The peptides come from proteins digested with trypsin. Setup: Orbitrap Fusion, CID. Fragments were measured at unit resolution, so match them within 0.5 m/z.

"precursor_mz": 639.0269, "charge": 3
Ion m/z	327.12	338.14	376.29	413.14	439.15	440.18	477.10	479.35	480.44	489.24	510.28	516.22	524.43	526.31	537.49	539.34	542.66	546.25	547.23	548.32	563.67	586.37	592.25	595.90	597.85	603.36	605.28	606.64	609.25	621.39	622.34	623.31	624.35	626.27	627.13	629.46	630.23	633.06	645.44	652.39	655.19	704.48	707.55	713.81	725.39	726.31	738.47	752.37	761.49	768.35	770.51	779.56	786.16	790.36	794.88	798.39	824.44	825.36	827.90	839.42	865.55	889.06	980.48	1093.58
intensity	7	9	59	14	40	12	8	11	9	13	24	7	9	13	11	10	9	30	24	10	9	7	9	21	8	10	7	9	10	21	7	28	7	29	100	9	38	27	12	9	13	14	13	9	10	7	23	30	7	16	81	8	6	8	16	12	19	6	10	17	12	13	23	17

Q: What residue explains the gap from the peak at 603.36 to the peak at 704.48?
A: Delta = 101.12; match: threonine (T) (residue mass 101.05).

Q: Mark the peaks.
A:
* 376.29 = y1
* 489.24 = y2
* 603.36 = y3
* 704.48 = y4
* 546.25 = y8²⁺
* 595.90 = y9²⁺
* 645.44 = y10²⁺
* 738.47 = y12²⁺
* 794.88 = y13²⁺
* 327.12 = b3
* 626.27 = b6
* 725.39 = b7
* 824.44 = b8
* 713.81 = b14²⁺
* 770.51 = b15²⁺
* 586.37 = y3-NH3
* 479.35 = b5-H2O
* 609.25 = b6-NH3
* 761.49 = b15-H2O²⁺
* 633.06 = precursor-H2O³⁺
* 825.36 = b8 13C

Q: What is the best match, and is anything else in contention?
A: VNIIGEVVDQGSTNLK(tmt)
Match confidence: confident, 99%